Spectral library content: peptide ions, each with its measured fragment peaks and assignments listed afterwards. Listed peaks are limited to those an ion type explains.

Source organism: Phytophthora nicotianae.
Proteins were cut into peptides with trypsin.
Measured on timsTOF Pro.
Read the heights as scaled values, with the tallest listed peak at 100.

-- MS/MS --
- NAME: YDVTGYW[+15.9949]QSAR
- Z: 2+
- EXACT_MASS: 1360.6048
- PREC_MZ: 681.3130
|mz|rel_int|assignment|
|:---|:---|:---|
|279.099|8|b2|
|333.192|4|y3|
|378.164|7|b3|
|461.247|22|y4|
|508.246|5|a5|
|518.220|3|b5-H2O|
|536.243|11|b5|
|645.314|85|y5-H2O|
|663.322|45|y5|
|671.305|5|a6|
|699.305|6|b6|
|826.387|23|y6|
|865.404|6|y7-H2O|
|883.414|79|y7|
|901.379|3|b7|
|966.463|7|y8-H2O|
|967.450|6|y8-NH3|
|984.461|100|y8|
|1029.434|5|b8|
|1065.504|5|y9-H2O|
|1083.529|24|y9|
|1198.562|12|y10|
Probability correct: 90%

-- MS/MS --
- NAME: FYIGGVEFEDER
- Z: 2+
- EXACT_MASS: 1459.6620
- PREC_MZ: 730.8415
|mz|rel_int|assignment|
|:---|:---|:---|
|283.146|14|a2|
|304.165|8|y2|
|311.142|7|b2|
|424.224|5|b3|
|481.254|4|b4|
|538.265|6|b5|
|637.338|8|b6|
|695.305|12|y5|
|824.346|26|y6|
|923.432|18|y7|
|980.441|29|y8|
|1037.460|100|y9|
|1132.523|4|y10-H2O|
|1150.544|62|y10|
|1313.606|12|y11|
|1460.678|50|precursor|
Probability correct: 99%

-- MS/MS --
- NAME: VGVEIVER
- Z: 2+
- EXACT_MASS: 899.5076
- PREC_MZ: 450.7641
|mz|rel_int|assignment|
|:---|:---|:---|
|304.164|2|y2|
|403.232|10|y3|
|516.317|26|y4|
|627.352|8|y5-H2O|
|645.360|76|y5|
|744.428|24|y6|
|783.434|2|y7-H2O|
|801.449|100|y7|
Probability correct: 99%

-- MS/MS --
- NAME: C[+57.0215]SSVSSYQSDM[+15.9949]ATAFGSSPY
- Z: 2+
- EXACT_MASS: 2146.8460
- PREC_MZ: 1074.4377
|mz|rel_int|assignment|
|:---|:---|:---|
|248.073|5|b2|
|279.135|100|y2|
|348.159|5|y3-H2O|
|366.167|69|y3|
|416.161|20|b4-H2O|
|434.171|13|b4|
|510.220|63|y5|
|521.205|17|b5|
|590.226|8|b6-H2O|
|608.233|21|b6|
|657.291|88|y6|
|728.324|61|y7|
|753.291|14|b7-H2O|
|771.301|14|b7|
|829.365|26|y8|
|881.340|18|b8-H2O|
|899.358|51|b8|
|1162.457|6|y11|
|1249.495|25|y12|
|1319.484|29|b12|
|1402.501|9|b13-H2O|
|1420.538|16|b13|
|1473.554|5|b14-H2O|
|1491.575|49|b14|
|1621.604|18|b15-NH3|
|1638.630|30|b15|
|1677.648|38|b16-H2O|
|1764.684|22|b17-H2O|
|1852.720|39|b18-NH3|
Probability correct: 99%

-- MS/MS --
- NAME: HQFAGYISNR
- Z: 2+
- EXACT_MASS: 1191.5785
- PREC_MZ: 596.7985
|mz|rel_int|assignment|
|:---|:---|:---|
|266.128|2|b2|
|587.799|2|precursor-H2O^2+|
|709.368|6|y6|
|780.404|7|y7|
|817.400|2|b7|
|927.474|22|y8|
|1037.514|4|y9-H2O|
|1055.533|11|y9|
|1192.588|100|precursor|
Probability correct: 99%

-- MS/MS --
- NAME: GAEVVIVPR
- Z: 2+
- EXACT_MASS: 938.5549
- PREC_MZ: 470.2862
|mz|rel_int|assignment|
|:---|:---|:---|
|258.108|4|b3|
|272.171|4|y2|
|357.181|7|b4|
|371.240|10|y3|
|428.252|3|a5|
|456.246|3|b5|
|461.282|5|precursor-H2O^2+|
|484.326|48|y4|
|569.332|1|b6|
|583.396|100|y5|
|682.464|54|y6|
|793.496|2|y7-H2O|
|811.506|12|y7|
Probability correct: 99%